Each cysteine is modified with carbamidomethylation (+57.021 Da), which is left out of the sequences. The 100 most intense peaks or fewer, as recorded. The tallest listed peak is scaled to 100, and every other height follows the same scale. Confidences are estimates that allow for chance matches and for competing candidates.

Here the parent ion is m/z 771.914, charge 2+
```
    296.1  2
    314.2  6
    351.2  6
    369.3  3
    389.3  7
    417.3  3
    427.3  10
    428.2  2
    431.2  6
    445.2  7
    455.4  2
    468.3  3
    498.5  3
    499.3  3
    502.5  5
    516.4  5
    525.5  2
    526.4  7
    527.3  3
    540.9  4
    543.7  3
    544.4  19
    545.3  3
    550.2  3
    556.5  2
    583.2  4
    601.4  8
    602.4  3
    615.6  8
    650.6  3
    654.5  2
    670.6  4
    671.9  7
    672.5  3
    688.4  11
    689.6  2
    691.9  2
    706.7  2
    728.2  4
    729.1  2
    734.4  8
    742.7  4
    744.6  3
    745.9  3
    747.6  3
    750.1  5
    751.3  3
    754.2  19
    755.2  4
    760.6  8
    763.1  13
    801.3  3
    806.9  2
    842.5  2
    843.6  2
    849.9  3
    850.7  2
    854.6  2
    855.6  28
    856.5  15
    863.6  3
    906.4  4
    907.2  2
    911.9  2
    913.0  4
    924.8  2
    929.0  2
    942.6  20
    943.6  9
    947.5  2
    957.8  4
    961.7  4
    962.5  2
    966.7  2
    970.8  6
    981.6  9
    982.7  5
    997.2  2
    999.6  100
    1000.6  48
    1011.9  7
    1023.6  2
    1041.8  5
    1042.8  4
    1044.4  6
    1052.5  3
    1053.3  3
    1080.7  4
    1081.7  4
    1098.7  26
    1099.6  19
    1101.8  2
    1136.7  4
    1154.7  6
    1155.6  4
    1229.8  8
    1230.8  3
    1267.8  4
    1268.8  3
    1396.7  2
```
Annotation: 999.6 [y9], 1000.6 [y9 13C], 855.6 [y7], 1098.7 [y10], 942.6 [y8], 544.4 [b5], 1099.6 [y10 13C], 856.5 [y7 13C], 763.1 [parent-H2O^2], 688.4 [b7], 427.3 [b4-H2O], 981.6 [y9-H2O], 943.6 [y8 13C], 615.6 [y11^2], 601.4 [b6], 1229.8 [y11], 389.3 [y3], 526.4 [b5-H2O], 445.2 [b4], 1154.7 [b11], 314.2 [b3], 982.7 [y9-H2O 13C], 502.5 [y4], 516.4 [a5], 1080.7 [y10-H2O], 1267.8 [b12], 1136.7 [b11-H2O], 1155.6 [b11 13C], 1268.8 [b12 13C], 545.3 [b5 13C], 1230.8 [y11 13C], 602.4 [b6 13C], 527.3 [b5-H2O 13C], 417.3 [a4], 1023.6 [b10-H2O], 428.2 [b4-H2O 13C], 1396.7 [b13]
Hits: {"EALMVGSPQQIIEK": 0.99}
Modified residues: none
Molecular formula: C67H115N17O22S
Calculated mass: 1541.8123 Da
Bond coverage: 9 of 13
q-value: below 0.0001
Organism: Staphylococcus aureus
Residues the ladder does not order: E1-L3, P8-Q10

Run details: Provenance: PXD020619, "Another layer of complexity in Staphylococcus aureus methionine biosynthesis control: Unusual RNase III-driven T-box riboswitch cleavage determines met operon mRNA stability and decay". Species: Staphylococcus aureus subsp. aureus str. Newman. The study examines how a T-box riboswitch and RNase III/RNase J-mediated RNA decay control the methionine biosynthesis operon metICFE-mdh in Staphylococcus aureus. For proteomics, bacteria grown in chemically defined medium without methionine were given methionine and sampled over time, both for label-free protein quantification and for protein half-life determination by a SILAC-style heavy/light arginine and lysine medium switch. Recorded for this sample: strain: Newman; material: cells; medium: chemically defined medium without methionine; treatment: methionine addition after methionine deprivation; dose: 10 mM methionine; time: 240 min after methionine addition; method: Orbitrap Elite, label-free. The protein sample was treated with trypsin for digestion. Fragmented using CID. Fragment masses are of low resolution, good to about 0.5 m/z.